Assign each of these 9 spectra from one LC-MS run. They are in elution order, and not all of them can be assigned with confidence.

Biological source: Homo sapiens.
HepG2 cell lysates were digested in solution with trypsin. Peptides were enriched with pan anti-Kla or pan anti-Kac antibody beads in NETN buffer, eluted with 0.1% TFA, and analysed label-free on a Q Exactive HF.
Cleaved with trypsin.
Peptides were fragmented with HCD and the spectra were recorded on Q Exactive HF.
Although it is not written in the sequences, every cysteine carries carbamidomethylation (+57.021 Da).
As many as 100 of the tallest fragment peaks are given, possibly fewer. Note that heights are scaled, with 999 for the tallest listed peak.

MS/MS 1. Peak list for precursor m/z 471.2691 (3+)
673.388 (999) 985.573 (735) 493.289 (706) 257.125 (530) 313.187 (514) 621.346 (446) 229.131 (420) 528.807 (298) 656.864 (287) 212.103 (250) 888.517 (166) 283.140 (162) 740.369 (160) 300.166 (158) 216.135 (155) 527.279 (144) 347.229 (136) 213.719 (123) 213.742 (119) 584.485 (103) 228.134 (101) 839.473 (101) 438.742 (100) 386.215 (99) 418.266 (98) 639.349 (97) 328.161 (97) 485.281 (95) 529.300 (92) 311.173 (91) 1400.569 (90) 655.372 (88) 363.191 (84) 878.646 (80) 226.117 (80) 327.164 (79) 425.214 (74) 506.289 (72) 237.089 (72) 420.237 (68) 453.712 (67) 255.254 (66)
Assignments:
347.229 → y2 +K[Lactyl]K
418.266 → y3 +A
673.388 → y6 +PAS
888.517 → y8 +SK
985.573 → y9 +P
493.289 → y9(2+)
528.807 → y10(2+) +A
621.346 → y13(2+) +GGA
656.864 → y14(2+) +A
228.134 → b3 +VAG
655.372 → y6-H2O
216.135 → internal-SK
257.125 → internal-AGGA
313.187 → internal-PSK
327.164 → internal-AAPS
527.279 → internal-PASAK[Lactyl]
Sequences that fit: {"VAGGAAPSKPASAK[Lactyl]K": "75%"}

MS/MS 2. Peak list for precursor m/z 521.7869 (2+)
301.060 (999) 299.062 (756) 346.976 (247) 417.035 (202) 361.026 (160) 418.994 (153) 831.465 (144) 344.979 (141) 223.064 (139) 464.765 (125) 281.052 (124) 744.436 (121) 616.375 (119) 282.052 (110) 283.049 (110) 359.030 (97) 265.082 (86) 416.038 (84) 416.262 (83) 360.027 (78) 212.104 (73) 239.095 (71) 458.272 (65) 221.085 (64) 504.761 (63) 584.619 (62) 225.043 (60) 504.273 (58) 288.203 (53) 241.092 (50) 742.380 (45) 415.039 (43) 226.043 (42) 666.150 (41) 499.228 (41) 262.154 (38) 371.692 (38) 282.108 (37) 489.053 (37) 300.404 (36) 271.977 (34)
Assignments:
288.203 → y2 +LR
416.262 → y3 +Q
616.375 → y4 +K[Lactyl]
744.436 → y5 +Q
831.465 → y6 +S
464.765 → y7(2+) +P
212.104 → b2 +NP
282.108 → b3-NH3
Sequences that fit: {"NPSQK[Lactyl]QLR": "40%"}

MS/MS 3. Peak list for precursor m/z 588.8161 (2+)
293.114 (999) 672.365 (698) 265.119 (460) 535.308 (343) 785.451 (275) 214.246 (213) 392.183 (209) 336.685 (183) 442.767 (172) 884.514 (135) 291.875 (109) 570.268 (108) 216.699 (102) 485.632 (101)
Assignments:
535.308 → y4
672.365 → y5 +H
336.685 → y5(2+)
785.451 → y6 +I
884.514 → y7 +V
442.767 → y7(2+)
293.114 → b2 +YE
392.183 → b3 +V
265.119 → a2
Sequences that fit: {"YEVIHSK[Lactyl]TK": "75%", "YEVIHSKTK[Lactyl]": "10%"}
Same sequence; the site is what is uncertain.

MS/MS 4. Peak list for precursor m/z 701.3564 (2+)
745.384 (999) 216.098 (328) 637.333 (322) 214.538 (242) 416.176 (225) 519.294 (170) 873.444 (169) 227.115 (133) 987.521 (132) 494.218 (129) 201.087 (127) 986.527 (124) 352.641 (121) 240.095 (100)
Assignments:
519.294 → y4
745.384 → y6 +PE
873.444 → y7 +Q
986.527 → y8 +L
216.098 → b2 +NT
416.176 → b4 +AE
201.087 → internal-AE
987.521 → y8+i
Sequences that fit: {"NTAELQPESGK[Lactyl]R": "35%"}

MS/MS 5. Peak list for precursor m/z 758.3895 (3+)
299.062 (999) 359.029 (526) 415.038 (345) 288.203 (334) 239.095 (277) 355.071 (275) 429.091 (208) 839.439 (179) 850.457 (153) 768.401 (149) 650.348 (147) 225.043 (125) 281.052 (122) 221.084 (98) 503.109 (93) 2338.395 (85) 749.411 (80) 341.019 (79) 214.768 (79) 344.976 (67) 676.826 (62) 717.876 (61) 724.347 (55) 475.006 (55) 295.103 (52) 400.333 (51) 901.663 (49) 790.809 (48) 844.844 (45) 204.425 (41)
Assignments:
650.348 → y5
749.411 → y6 +V
850.457 → y7 +T
717.876 → y14(2+)
768.401 → b8
839.439 → b9 +A
676.826 → b15(2+)
Sequences that fit: {"RPVSGVGDAPGTSNGATVSSTK[Lactyl]R": "35%"}

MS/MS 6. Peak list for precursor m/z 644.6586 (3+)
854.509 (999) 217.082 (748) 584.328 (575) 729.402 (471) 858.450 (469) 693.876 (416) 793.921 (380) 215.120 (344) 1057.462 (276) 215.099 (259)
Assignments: -
Sequences that fit: no peptide assigned

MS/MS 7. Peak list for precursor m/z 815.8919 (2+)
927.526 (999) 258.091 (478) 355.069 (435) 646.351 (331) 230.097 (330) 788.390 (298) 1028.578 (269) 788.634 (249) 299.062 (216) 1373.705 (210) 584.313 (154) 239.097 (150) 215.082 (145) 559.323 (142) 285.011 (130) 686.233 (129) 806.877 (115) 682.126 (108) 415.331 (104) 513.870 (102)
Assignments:
559.323 → y4
646.351 → y5 +S
927.526 → y8 +PAI
1028.578 → y9 +T
1373.705 → y12 +SEE
258.091 → b2 +PC
230.097 → a2
806.877 → parent-H2O(2+)
Sequences that fit: {"PCSEETPAISPSK[Lactyl]R": "40%"}

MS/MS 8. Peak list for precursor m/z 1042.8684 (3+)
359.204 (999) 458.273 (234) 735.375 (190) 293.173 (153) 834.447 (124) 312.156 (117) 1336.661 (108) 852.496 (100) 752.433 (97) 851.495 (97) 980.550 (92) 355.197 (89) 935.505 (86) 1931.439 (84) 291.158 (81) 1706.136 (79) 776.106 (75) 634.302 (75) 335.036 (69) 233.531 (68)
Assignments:
359.204 → y3 +PSR
458.273 → y4 +V
735.375 → y6 +NY
834.447 → y7 +V
935.505 → y8 +T
1336.661 → y12
752.433 → b7
851.495 → b8 +V
980.550 → b9 +E
312.156 → internal-PVD
355.197 → internal-GPK[Lactyl]
852.496 → b8+i
Sequences that fit: {"VQGPK[Lactyl]GLVEPVDVVDNADGTQTVNYVPSR picked at isotope +1": "40%"}

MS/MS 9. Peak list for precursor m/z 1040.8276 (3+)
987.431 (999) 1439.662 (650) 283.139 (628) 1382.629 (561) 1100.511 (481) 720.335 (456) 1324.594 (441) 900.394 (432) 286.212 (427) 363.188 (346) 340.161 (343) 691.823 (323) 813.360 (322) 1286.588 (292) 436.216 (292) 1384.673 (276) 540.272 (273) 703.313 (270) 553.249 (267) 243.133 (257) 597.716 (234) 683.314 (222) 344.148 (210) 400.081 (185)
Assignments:
363.188 → y3 +SEK
813.360 → y7
900.394 → y8 +S
987.431 → y9 +S
1100.511 → y10 +L
1382.629 → y13 +PGQ
691.823 → y13(2+)
1439.662 → y14 +G
720.335 → y14(2+)
1324.594 → b11
683.314 → y13-NH3(2+)
1286.588 → y24-NH3(2+)
286.212 → a2
243.133 → internal-LE
283.139 → internal-PGQ
340.161 → internal-GPGQ
344.148 → internal-LDD
Sequences that fit: {"K[Lactyl]ISENSYSLDDLEIGPGQLSSSTFDSEK picked at isotope +2": "40%"}